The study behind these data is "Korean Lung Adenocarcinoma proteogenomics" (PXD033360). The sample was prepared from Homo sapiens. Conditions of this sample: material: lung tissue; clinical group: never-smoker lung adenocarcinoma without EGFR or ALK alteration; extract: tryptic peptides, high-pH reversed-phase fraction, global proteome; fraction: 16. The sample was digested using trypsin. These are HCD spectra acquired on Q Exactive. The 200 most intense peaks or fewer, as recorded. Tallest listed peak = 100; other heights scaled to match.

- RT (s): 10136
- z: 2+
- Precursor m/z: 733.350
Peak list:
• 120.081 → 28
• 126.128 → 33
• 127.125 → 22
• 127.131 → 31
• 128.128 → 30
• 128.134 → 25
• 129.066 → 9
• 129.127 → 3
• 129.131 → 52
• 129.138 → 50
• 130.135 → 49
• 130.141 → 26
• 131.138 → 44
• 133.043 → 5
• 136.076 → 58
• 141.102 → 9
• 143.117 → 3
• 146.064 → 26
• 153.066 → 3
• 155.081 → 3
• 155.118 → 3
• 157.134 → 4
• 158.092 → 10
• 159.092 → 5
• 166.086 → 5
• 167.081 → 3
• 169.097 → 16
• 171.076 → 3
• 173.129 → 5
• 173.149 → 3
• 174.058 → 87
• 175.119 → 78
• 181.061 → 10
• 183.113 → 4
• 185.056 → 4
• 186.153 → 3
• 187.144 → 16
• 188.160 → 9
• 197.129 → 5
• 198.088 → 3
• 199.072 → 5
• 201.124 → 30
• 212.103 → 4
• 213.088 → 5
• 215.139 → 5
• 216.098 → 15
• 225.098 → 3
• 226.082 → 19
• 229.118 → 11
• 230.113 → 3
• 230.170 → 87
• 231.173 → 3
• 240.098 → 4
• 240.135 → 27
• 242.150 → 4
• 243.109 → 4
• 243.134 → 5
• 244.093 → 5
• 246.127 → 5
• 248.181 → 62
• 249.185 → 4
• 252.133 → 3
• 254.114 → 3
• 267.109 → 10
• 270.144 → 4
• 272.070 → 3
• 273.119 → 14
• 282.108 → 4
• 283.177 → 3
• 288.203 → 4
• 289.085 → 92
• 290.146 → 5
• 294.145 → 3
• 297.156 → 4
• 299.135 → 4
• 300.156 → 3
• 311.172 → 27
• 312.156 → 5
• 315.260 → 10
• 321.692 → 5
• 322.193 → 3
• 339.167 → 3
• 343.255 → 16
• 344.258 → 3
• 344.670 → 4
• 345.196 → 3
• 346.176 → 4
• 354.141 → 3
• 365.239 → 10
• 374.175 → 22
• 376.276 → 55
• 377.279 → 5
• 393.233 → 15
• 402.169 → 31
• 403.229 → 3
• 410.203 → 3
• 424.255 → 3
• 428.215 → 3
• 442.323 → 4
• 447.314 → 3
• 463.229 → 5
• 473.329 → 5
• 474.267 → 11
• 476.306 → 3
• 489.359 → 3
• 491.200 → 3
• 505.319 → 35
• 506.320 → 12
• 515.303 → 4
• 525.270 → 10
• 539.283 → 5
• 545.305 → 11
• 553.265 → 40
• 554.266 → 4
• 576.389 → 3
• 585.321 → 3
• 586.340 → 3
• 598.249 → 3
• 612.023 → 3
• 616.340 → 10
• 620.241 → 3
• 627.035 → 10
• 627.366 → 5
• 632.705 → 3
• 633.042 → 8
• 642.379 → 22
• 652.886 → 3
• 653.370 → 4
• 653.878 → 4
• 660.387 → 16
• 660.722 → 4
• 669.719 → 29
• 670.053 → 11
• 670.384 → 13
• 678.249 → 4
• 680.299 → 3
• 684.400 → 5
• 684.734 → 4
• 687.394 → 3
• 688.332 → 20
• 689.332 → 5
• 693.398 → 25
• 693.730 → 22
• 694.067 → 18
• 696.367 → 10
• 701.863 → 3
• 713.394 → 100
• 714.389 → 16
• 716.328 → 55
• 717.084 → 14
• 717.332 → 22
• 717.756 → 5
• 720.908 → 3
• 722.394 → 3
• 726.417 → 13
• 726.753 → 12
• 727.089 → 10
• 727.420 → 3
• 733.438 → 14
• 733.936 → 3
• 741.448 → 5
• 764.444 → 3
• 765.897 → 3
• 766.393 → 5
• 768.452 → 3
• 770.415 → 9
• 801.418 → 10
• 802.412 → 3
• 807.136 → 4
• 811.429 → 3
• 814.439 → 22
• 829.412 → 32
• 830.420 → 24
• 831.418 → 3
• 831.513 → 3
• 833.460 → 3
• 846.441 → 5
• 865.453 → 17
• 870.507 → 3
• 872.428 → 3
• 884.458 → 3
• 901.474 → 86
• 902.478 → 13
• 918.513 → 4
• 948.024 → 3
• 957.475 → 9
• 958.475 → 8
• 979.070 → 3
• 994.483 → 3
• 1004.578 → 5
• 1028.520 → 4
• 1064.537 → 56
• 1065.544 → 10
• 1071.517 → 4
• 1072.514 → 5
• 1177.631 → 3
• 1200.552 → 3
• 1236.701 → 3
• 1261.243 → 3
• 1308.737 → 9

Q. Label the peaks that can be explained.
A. {"175.119": "y1", "290.146": "y2", "403.229": "y3", "474.267": "y4", "545.305": "y5", "616.340": "y6", "713.394": "y7", "814.439": "y8", "901.474": "y9", "1064.537": "y10", "1177.631": "y11", "174.058": "b1", "289.085": "b2", "402.169": "b3", "158.092": "y1-NH3", "273.119": "y2-NH3", "696.367": "y7-NH3", "146.064": "a1", "374.175": "a3", "240.135": "int(PAA)", "252.133": "int(TPA-H2O)", "270.144": "int(TPA)", "300.156": "int(ALD)", "311.172": "int(PAAA)", "424.255": "int(PAAAL)", "539.283": "int(PAAALD)", "136.076": "imm. Y", "126.128": "reporter ion", "127.125": "reporter ion", "127.131": "reporter ion", "128.128": "reporter ion", "128.134": "reporter ion", "129.127": "reporter ion", "129.131": "reporter ion", "129.138": "reporter ion", "130.135": "reporter ion", "130.141": "reporter ion", "131.138": "reporter ion", "902.478": "y9 M+1", "1065.544": "y10 M+1"}

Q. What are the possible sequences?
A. [Acetyl]-MDLYSTPAAALDR (confidence 99%)

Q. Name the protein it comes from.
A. 2'-5'-oligoadenylate synthase 3 (OAS3, Q9Y6K5), residues 1 to 13.

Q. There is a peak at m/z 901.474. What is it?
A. The signal at m/z 901.474 is annotated y9: the last 9 residues (STPAAALDR), charge 1+.